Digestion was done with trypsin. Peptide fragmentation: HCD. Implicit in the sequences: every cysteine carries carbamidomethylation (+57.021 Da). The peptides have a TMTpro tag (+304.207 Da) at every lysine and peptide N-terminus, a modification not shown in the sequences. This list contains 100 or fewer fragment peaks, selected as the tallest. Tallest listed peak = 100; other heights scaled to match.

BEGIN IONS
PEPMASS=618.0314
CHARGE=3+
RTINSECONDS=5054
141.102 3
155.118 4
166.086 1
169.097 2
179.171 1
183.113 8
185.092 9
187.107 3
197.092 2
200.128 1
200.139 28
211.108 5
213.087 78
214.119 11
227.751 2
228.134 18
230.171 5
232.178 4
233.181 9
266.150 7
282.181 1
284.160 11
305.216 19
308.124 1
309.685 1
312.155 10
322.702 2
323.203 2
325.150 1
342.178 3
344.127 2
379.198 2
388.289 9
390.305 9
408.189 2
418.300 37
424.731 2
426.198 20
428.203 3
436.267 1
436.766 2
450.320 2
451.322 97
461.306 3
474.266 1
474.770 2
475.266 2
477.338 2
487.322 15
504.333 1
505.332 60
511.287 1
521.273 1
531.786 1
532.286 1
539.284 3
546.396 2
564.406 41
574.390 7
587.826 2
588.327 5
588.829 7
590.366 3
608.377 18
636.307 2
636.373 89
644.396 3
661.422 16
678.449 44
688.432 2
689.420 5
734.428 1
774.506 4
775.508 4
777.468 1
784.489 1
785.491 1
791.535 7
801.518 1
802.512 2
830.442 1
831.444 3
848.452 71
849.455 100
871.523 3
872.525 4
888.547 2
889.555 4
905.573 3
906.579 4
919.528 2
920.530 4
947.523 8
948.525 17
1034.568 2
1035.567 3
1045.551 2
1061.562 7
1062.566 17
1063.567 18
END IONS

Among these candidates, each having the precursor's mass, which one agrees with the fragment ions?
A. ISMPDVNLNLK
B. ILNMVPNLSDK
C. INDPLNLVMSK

Answer: A (ISMPDVNLNLK).

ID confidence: confident, 99%
Ions assigned: 185.092: PD-CO internal, 200.139: NL-CO internal, 213.087: PD internal, 214.119: VN internal, 228.134: NL internal, 305.216: whole tag, 312.155: PDV internal, 342.178: NLN internal, 344.127: MPD internal, 390.305: a1, 418.300: b1, 426.198: PDVN internal, 451.322: y1, 477.338: a2, 487.322: b2-H2O, 505.332: b2, 539.284: PDVNL internal, 546.396: y2-H2O, 564.406: y2, 608.377: a3, 636.373: b3, 661.422: y3-NH3, 678.449: y3, 774.506: y4-NH3, 791.535: y4, 830.442: b5-H2O, 848.452: b5, 888.547: y5-NH3, 905.573: y5, 919.528: a6, 947.523: b6, 1061.562: b7